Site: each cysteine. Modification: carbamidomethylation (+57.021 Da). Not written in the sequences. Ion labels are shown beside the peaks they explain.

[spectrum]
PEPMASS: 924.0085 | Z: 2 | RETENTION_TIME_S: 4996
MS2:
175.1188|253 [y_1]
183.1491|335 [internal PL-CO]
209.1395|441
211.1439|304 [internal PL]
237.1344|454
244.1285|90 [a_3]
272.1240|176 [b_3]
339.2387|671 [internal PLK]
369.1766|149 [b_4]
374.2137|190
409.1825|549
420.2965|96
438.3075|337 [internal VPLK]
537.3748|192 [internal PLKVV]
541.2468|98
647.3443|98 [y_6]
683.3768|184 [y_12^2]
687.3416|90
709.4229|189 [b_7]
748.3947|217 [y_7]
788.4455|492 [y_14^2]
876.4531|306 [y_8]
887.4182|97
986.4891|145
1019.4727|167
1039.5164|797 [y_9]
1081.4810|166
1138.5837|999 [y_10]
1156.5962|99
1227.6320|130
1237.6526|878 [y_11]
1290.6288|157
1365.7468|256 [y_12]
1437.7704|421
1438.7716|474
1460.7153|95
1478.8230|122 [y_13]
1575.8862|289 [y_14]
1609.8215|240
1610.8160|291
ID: DGVPLKVVYQTSTNAVR (confidence 99%)
Calculated mass: 1845.9949 Da; Protein match: Peptide/opine/nickel uptake family ABC transporter, periplasmic substrate-binding protein (SPO2814, Q5LPN4); Taxon: Ruegeria pomeroyi; Stretches of unproven order: D1-V3, S12-V16
Further peaks fit a co-eluting peptide: HVGDPIAAVVAETPDQAR (2+, m/z 923.47): 237.1344 is b_2 | 374.2137 is y_3 | 409.1825 is b_4 | 687.3416 is y_6 | 887.4182 is y_8 | 986.4891 is y_9 | 1156.5962 is y_11 | 1227.6320 is y_12 | 1437.7704 is y_14 | 1609.8215 is y_16

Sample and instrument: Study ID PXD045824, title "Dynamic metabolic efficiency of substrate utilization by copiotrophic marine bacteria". The study covers Alteromonas macleodii and Ruegeria pomeroyi DSS-3. Recorded for this sample: strain: DSS-3; material: cells; medium: glucose + acetate. Proteins were digested with trypsin. Spectrometer: Orbitrap Fusion.